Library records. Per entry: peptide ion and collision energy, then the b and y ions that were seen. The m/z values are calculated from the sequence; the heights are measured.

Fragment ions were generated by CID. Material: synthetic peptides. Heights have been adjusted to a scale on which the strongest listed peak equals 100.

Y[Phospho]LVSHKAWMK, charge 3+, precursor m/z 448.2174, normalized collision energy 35
147.113 5 y1
268.138 2 y4++
278.153 4 y2
332.186 5 y5++
340.644 5 b5++
357.121 19 b2
400.715 11 y6++
404.691 7 b6++
440.210 53 b7++
456.189 2 b3
464.233 4 y3
493.766 100 y8++
533.250 17 b8++
535.270 11 y4
543.221 1 b4
550.308 24 y9++
598.770 12 b9++
663.365 8 y5
680.280 2 b5

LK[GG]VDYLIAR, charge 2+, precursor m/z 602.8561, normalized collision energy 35
175.119 1 y1
246.156 8 y2
356.229 20 b2
359.240 10 y3
375.711 1 y6++
455.298 17 b3
472.324 16 y4
546.314 34 y8++
570.325 10 b4
635.388 18 y5
733.388 4 b5
750.414 37 y6
846.472 6 b6
849.483 100 y7
959.556 8 b7
1030.593 2 b8

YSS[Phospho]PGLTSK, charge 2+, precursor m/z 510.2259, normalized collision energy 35
224.642 11 y4++
234.145 9 y2
251.103 37 b2
301.679 17 y6++
335.193 33 y3
385.178 2 y7++
418.101 47 b3
428.694 3 y8++
448.277 11 y4
505.298 2 y5
572.175 2 b5
602.351 100 y6
685.259 4 b6
769.349 58 y7
786.307 2 b7
856.381 21 y8

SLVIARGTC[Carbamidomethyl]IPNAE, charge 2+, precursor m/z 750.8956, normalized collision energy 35
300.192 1 b3
413.276 6 b4
430.193 55 y4
543.277 15 y5
544.761 4 y10++
584.829 5 b11++
601.303 2 y11++
640.414 5 b6
641.850 4 b12++
650.838 1 y12++
677.369 38 b13++
697.436 2 b7
703.308 5 y6
707.380 1 y13++
798.483 6 b8
804.356 1 y7
861.377 4 y8
958.514 18 b9
1017.478 2 y9
1071.598 100 b10
1088.515 3 y10
1201.599 2 y11

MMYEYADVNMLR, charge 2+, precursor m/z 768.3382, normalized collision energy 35
263.088 8 b2
288.203 12 y2
374.195 3 y6++
409.713 6 y7++
419.243 15 y3
426.152 24 b3
491.245 3 y8++
533.286 76 y4
555.194 38 b4
555.766 11 y9++
632.355 28 y5
637.298 85 y10++
702.818 12 y11++
718.258 44 b5
747.382 85 y6
789.295 26 b6
818.419 100 y7
904.322 18 b7
981.482 81 y8
1003.390 39 b8
1110.525 32 y9
1117.433 12 b9
1248.473 15 b10
1273.588 33 y10
1361.557 21 b11

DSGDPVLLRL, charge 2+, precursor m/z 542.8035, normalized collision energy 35
203.066 11 b2
260.088 2 b3
288.203 29 y2
355.750 15 y6++
375.115 65 b4
401.287 19 y3
413.263 2 y7++
441.774 5 y8++
472.167 3 b5
477.256 54 b9++
485.290 3 y9++
514.371 18 y4
571.236 12 b6
613.440 3 y5
684.320 13 b7
710.492 100 y6
797.404 27 b8
825.519 4 y7
882.541 12 y8
953.505 3 b9

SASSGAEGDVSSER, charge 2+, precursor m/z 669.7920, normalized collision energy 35
246.108 3 b3
304.162 3 y2
333.140 4 b4
375.175 3 y7++
390.162 7 b5
391.194 32 y3
461.199 10 b6
475.215 2 y9++
478.226 53 y4
503.725 4 y10++
547.241 17 y11++
577.294 13 y5
590.242 100 b7
626.276 20 y13++
647.263 51 b8
692.321 19 y6
749.342 91 y7
762.290 7 b9
861.358 17 b10
878.385 66 y8
948.391 25 b11
949.422 30 y9
1006.444 40 y10
1035.422 7 b12
1093.476 21 y11
1164.465 2 b13
1180.508 3 y12